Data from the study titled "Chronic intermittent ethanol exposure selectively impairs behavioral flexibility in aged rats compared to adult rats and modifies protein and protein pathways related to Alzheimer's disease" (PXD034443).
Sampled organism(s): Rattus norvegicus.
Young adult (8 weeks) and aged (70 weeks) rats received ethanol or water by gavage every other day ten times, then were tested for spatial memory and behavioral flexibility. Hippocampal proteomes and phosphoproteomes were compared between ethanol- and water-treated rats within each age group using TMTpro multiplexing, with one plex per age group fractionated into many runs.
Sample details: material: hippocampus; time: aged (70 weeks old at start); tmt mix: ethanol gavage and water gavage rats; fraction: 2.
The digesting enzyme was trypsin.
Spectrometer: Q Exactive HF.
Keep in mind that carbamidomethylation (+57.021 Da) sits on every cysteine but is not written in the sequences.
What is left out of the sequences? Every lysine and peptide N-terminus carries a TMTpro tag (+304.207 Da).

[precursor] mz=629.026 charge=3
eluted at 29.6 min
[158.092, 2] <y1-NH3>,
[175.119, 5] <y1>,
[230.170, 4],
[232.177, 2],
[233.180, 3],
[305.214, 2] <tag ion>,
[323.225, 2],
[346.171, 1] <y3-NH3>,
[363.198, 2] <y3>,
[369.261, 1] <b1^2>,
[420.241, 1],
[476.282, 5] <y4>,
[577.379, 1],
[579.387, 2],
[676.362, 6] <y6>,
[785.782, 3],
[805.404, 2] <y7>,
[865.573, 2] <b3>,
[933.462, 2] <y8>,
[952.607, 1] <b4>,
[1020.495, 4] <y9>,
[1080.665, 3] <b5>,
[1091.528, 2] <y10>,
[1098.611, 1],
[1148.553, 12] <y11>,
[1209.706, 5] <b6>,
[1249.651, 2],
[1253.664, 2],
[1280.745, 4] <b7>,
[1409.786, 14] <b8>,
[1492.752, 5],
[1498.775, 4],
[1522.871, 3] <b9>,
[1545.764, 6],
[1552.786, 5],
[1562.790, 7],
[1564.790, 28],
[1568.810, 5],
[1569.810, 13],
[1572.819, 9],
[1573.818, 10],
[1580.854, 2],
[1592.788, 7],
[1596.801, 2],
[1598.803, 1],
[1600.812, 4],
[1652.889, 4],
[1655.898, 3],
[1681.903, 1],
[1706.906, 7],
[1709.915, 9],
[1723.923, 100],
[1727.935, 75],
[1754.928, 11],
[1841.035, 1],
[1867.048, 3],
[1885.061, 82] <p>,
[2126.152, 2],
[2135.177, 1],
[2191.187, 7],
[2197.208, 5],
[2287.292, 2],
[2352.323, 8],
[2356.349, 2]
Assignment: KGASQEAEITSR (very likely)
Mods: only the fixed ones
Calculated monoisotopic mass: 1884.0562 Da
Explained intensity: 30%
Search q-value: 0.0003
Protein: Multiple PDZ domain protein (Mpdz, O55164)
Protein positions: 462-473
Organism: Rattus norvegicus
Stretches of unproven order: T10-S11